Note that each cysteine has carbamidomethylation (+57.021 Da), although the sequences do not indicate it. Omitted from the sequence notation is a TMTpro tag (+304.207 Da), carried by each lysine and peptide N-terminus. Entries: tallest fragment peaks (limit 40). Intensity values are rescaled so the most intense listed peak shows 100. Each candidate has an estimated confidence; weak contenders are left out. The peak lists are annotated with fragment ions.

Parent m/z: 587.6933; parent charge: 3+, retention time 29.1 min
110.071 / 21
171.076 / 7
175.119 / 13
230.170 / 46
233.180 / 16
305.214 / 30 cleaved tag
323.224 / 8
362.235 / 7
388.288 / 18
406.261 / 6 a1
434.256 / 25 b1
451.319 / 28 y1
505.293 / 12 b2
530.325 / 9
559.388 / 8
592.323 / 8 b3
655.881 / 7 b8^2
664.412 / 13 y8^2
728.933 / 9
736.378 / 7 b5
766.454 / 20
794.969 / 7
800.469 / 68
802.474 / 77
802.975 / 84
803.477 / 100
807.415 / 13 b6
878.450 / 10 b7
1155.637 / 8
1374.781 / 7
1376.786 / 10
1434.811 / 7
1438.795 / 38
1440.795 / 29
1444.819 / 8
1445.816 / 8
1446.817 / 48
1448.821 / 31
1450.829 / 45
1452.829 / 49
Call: EASSGAAKK 90%
Modified residues: only the fixed ones
Formula: C58[13C]21H136N14[15N]6O23
Explained intensity: 17%
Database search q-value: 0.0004
Source protein: Collagen alpha-1(VI) chain (COL6A1, P12109)
Species: Homo sapiens
Neutral mass: 1760.058 Da
Order not fixed by the main ion series: S4-G5

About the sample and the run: This sample is of Homo sapiens origin. Protease used: trypsin. Recorded with HCD fragmentation (instrument: Orbitrap Exploris 480).